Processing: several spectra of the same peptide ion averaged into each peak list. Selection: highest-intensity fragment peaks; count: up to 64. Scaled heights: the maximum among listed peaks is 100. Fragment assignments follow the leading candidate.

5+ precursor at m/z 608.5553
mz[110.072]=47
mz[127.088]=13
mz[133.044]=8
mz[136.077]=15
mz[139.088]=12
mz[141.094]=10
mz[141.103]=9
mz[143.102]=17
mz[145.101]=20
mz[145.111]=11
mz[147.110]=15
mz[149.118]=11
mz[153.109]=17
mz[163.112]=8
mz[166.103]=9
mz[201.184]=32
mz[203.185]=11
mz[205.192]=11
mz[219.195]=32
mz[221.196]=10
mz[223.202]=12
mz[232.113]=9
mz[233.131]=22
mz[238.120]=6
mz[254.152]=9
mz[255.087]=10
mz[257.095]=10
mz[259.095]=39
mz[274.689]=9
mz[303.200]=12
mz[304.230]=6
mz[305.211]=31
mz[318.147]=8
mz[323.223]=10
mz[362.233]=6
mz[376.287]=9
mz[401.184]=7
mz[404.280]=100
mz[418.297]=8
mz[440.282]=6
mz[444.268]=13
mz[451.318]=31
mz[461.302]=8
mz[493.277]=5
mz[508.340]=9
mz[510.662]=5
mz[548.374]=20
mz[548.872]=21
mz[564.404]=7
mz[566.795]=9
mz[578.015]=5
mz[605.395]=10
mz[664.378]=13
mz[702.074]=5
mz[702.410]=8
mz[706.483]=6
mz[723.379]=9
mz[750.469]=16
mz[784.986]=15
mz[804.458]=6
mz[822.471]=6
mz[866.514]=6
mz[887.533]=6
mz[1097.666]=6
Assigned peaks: 404.280 = b1 | 110.072 = Imm-H | 305.211 = whole tag | 451.318 = y1 | 750.469 = y4 | 136.077 = Imm-Y | 444.268 = y5^2+ | 376.287 = a1 | 702.410 = y13^3+ isotope | 133.044 = Imm-C(cam) | 318.147 = internal-PYG | 564.404 = y2 | 804.458 = b5-H2O | 822.471 = b5 | 887.533 = y5 | 1097.666 = y7 | 866.514 = y10^2+ | 578.015 = y10^3+ | 510.662 = y8^3+ | 702.074 = y13^3+
Hits:
1. [iTRAQ8plex]-VPYGTLLC[Carbamidomethyl]VSDK[iTRAQ8plex]PLHGEIK[iTRAQ8plex] (0.99)
Mods: an iTRAQ 8-plex tag on the N-terminus, carbamidomethylation on C8, an iTRAQ 8-plex tag on K12 and an iTRAQ 8-plex tag on K19 | Monoisotopic mass: 3037.7402 Da | Share of listed intensity explained: 38% | Cleavages seen: 10 of 18 | From protein: AMP nucleosidase (amn, P0AE12)

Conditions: Sample organism: Escherichia coli. The experiment used HCD for fragmentation.